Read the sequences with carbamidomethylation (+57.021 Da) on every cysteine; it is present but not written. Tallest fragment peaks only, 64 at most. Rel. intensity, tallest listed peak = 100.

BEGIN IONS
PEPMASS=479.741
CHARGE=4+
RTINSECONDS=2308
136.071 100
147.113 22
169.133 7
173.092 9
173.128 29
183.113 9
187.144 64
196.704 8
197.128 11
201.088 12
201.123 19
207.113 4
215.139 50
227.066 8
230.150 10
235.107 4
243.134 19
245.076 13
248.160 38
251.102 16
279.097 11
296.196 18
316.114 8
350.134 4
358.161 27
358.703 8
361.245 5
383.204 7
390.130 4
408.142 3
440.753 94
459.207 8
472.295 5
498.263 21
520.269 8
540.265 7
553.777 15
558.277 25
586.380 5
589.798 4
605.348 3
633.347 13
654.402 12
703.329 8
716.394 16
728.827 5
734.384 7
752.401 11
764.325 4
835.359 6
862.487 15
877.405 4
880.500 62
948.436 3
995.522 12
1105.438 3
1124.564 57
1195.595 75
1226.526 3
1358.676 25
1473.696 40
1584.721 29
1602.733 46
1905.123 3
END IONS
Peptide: VTLEDYAEDPERHLTK
Reliability: 99%
Runners-up: -
Calculated mass: 1914.9323 Da
Intensity explained: 82%
Bond coverage: 12 of 15
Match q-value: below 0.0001
Protein: 5-oxoprolinase (SMACR_03136, A0A8S8ZXX1)
Location: 141-156
Protein's organism: Sordaria macrospora
Fragment assignments: 147.113 (y1), 248.160 (y2), 361.245 (y3), 654.402 (y5), 880.500 (y7), 440.753 (y7++), 995.522 (y8), 498.263 (y8++), 1124.564 (y9), 1195.595 (y10), 1358.676 (y11), 1473.696 (y12), 1602.733 (y13), 201.123 (b2), 558.277 (b5), 230.150 (y2-H2O), 862.487 (y7-H2O), 553.777 (y9-H2O++), 589.798 (y10-NH3++), 1584.721 (y13-H2O), 183.113 (b2-H2O), 296.196 (b3-H2O), 540.265 (b5-H2O), 703.329 (b6-H2O), 173.128 (a2), 173.092 (int(AE-CO)), 187.144 (int(TL-CO)), 197.128 (int(TL-H2O)), 201.088 (int(AE)), 207.113 (int(YA-CO)), 215.139 (int(TL)), 227.066 (int(ED-H2O)), 235.107 (int(YA)), 243.134 (int(LE)), 245.076 (int(ED)), 251.102 (int(DY-CO)), 279.097 (int(DY)), 316.114 (int(AED)), 350.134 (int(DYA)), 358.161 (int(LED)), 383.204 (int(PER)), 390.130 (int(EDY-H2O)), 408.142 (int(EDY)), 459.207 (int(TLED)), 633.347 (int(PERHL))

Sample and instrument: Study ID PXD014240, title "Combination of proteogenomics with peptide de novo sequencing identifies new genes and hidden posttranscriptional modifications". The biological material was derived from Sordaria macrospora. Mycelium ground in liquid nitrogen, buffer extraction, ethanol precipitation, trypsin or GluC digestion; fractionated peptides on Ultimate 3000 nanoLC with Q Exactive HF, or unfractionated on Orbitrap Fusion Lumos for label-free quantification and PRM; PEAKS searches. The enzyme used for digestion was trypsin.